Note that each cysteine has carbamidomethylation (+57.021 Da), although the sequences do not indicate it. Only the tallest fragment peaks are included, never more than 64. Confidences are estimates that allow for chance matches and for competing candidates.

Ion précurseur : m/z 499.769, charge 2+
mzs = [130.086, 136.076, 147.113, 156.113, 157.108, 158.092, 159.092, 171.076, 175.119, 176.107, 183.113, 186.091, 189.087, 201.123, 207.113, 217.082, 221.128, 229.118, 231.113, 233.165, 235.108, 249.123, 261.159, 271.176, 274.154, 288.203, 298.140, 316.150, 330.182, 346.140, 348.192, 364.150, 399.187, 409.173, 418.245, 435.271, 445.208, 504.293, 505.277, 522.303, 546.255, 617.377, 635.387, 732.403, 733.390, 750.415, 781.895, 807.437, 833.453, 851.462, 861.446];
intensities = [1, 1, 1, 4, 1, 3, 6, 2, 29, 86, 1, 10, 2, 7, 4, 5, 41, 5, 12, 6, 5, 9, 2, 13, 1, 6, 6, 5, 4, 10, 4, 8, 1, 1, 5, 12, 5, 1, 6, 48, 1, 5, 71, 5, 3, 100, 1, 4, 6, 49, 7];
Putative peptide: FTDLSFIR
Estimated confidence: almost certain
Modifications: none
Molecular formula: C47H71N11O13
Monoisotopic mass: 997.5233 Da
Matched intensity: 79%
From protein: SUF system FeS cluster assembly SufBD core domain-containing protein (KK1_013373, A0A151TJ47)
Protein's organism: Cajanus cajan
Measured neutral mass: 997.523 Da
Order taken from the database: none
Peak assignments: 157.11 (y1-H2O); 158.09 (y1-NH3); 175.12 (y1); 183.11 (int. LS-H2O); 189.09 (int. TD-CO); 201.12 (int. LS); 207.11 (int. SF-CO); 217.08 (int. TD); 221.13 (a2); 229.12 (int. DL); 231.11 (b2-H2O); 233.17 (int. FI-CO); 235.11 (int. SF); 249.12 (b2); 261.16 (int. FI); 271.18 (y2-NH3); 288.20 (y2); 298.14 (int. DLS-H2O); 316.15 (int. DLS); 330.18 (int. LSF-H2O); 346.14 (b3-H2O); 348.19 (int. LSF); 364.15 (b3); 418.25 (y3-NH3); 435.27 (y3); 504.29 (y4-H2O); 505.28 (y4-NH3); 522.30 (y4); 546.26 (b5-H2O); 617.38 (y5-H2O); 635.39 (y5); 732.40 (y6-H2O); 733.39 (y6-NH3); 750.42 (y6); 833.45 (y7-H2O); 851.46 (y7)

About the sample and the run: The biological material was derived from Cajanus cajan. The sample: material: leaf. The enzyme used for digestion was trypsin. Instrument used: Q Exactive HF.